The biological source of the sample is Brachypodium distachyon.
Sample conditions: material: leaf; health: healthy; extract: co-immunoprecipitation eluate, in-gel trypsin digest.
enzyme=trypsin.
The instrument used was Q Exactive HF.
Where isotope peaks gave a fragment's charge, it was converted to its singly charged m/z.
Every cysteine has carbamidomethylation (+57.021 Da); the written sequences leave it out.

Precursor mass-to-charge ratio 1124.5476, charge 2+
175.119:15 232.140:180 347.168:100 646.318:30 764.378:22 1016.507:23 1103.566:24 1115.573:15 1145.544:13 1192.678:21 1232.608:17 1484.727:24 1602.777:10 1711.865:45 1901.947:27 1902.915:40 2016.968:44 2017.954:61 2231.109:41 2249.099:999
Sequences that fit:
1. LYMEARPLEEGLAEAIDDGR, probability 90%
Calculated mass: 2247.0841 Da; Intensity explained: 33%; Bond coverage: 8 of 19; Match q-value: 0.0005
Peaks accounted for: 175.12 (y1) | 232.14 (y2) | 347.17 (y3) | 646.32 (y6) | 764.38 (b6) | 1016.51 (y10) | 1103.57 (b9) | 1145.54 (y11) | 1232.61 (b10) | 1484.73 (y14) | 1602.78 (b14) | 1711.87 (y16) | 1901.95 (b17) | 2016.97 (b18)